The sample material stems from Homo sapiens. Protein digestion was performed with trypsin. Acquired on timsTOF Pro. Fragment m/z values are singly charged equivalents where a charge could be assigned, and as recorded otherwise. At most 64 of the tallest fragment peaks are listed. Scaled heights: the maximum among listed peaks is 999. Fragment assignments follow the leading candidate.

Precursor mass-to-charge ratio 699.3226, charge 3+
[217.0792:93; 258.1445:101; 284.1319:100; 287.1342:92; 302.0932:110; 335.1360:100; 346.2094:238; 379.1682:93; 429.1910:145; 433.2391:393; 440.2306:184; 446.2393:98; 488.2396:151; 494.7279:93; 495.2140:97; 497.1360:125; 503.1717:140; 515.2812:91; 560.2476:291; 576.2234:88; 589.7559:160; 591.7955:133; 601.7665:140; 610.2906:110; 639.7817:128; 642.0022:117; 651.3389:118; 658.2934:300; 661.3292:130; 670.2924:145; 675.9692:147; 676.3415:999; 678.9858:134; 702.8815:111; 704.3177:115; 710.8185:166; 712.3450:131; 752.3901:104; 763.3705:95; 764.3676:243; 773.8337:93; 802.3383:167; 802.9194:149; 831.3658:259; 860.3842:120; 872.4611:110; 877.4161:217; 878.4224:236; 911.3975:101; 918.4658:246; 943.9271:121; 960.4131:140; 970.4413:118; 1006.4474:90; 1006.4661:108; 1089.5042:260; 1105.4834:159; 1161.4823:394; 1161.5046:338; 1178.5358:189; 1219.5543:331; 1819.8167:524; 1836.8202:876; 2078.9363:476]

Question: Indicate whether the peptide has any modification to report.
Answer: No, none.

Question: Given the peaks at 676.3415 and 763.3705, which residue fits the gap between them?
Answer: The residue mass of serine (S) is 87.0320, which matches the gap of 87.0290.

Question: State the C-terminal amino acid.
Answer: Lysine, written K.

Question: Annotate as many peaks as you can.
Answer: 346.2094 is y3 +AQK | 433.2391 is y4 +S | 676.3415 is y6 +GW | 763.3705 is y7 +S | 877.4161 is y8 +N | 1006.4661 is y9 +E | 589.7559 is y11^2+ +GD | 1836.8202 is y16 | 918.4658 is b7 | 488.2396 is b8^2+ +G | 1219.5543 is b10 +DE | 710.8185 is b12^2+ +NS | 911.3975 is b16^2+ | 258.1445 is y2-NH3 | 860.3842 is y8-NH3 | 494.7279 is y9-H2O^2+ | 495.2140 is y9-NH3^2+ | 1161.4823 is y11-NH3 | 1819.8167 is y16-NH3 | 601.7665 is b10-NH3^2+ | 658.2934 is b11-H2O^2+ | 287.1342 is internal-SAQ | 560.2476 is internal-PWFE | 878.4224 is y8 13C

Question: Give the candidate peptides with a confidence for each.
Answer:
#1 MKPWFEVGDENSGWSAQK | 99%

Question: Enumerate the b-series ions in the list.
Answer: b7, b8, b10, b12 and b16.

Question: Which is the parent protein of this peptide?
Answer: General vesicular transport factor p115 (USO1, O60763), residues 259 to 276.